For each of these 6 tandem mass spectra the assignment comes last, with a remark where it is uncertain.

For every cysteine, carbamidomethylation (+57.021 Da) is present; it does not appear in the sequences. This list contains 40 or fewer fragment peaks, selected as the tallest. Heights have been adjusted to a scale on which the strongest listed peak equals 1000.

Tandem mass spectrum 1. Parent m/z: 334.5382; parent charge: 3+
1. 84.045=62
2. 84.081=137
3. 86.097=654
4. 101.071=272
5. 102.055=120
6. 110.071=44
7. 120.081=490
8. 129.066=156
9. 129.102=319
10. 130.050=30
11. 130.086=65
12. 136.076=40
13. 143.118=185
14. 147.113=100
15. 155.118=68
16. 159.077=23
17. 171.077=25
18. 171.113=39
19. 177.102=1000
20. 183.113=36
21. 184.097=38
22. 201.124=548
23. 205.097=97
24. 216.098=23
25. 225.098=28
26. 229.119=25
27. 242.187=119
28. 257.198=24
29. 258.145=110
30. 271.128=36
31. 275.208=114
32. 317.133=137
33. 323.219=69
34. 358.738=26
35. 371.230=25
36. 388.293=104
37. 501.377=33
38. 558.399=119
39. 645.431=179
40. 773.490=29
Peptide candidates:
1. N[+0.9840]LGASGILKK | 0.99
Error: +1.1 ppm; Share of listed intensity explained: 47%; Stretches of unproven order: N1-L2
Matched peaks: 147.113 = y(1)+ | 275.208 = y(2)+ | 388.293 = y(3)+ | 501.377 = y(4)+ | 558.399 = y(5)+ | 645.431 = y(6)+ | 323.219 = y(6)++ | 358.738 = y(7)++ | 773.490 = y(8)+ | 229.119 = b(2)+ | 129.102 = y(1)-H2O+ | 130.086 = y(1)-NH3+ | 257.198 = y(2)-H2O+ | 201.124 = a(2)+ | 258.145 = a(3)+ | 216.098 = int. GAS | 371.230 = int. SGIL | 84.081 = imm K-NH3 | 86.097 = imm L/I

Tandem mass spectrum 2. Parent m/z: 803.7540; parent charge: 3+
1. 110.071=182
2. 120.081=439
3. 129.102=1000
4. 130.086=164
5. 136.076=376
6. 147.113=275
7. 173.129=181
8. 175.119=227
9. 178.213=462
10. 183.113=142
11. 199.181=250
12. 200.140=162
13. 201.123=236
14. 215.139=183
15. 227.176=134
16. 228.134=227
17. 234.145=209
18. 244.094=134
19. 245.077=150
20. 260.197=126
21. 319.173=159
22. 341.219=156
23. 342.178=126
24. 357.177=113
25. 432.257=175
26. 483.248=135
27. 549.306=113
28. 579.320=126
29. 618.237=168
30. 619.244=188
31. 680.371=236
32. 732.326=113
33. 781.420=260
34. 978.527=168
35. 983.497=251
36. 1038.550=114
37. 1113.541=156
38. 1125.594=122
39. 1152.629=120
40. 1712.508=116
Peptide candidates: unknown

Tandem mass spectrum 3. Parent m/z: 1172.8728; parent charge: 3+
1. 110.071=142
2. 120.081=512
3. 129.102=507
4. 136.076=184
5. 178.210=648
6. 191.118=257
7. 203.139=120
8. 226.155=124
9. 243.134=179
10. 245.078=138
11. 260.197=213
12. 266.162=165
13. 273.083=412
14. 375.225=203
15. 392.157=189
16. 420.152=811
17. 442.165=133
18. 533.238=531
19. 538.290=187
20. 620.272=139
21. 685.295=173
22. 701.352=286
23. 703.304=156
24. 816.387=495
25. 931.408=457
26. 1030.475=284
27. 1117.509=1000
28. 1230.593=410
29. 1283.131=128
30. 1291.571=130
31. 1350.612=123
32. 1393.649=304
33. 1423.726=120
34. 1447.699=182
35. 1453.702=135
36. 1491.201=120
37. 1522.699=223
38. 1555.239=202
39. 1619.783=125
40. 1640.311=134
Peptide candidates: no peptide assigned

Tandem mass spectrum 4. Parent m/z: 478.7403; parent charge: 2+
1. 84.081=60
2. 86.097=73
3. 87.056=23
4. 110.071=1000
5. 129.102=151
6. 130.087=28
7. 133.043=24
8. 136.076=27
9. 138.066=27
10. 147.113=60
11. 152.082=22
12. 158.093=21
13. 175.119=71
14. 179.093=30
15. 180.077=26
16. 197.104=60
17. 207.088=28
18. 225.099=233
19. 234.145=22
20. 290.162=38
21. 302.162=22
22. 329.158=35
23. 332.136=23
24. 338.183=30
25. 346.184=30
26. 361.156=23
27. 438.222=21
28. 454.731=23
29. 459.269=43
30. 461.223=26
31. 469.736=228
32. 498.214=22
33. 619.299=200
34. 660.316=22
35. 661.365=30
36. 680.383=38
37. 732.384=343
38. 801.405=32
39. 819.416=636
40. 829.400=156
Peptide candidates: unknown

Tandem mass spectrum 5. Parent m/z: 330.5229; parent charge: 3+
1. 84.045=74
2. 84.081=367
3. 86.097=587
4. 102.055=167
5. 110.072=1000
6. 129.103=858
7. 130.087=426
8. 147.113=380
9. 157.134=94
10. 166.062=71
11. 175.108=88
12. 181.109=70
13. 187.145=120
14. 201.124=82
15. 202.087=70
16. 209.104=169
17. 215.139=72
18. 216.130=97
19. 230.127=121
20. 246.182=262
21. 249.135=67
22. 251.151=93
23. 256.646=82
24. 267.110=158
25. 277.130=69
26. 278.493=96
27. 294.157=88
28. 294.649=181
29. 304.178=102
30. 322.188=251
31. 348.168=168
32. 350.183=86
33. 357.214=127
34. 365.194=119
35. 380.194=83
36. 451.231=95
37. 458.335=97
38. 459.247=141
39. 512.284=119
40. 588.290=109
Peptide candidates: not identified

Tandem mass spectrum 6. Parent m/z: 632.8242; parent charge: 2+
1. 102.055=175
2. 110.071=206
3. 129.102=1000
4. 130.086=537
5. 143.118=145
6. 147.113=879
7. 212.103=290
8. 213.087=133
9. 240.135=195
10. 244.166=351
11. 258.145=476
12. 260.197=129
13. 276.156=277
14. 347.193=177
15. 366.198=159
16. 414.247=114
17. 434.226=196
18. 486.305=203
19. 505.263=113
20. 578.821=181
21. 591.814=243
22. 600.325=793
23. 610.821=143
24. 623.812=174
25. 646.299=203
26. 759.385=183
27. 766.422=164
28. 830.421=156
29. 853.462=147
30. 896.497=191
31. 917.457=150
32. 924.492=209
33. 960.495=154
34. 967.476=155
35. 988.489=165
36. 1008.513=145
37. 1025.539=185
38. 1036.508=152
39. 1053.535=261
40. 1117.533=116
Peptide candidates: unknown

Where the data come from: Origin (species): Borreliella burgdorferi.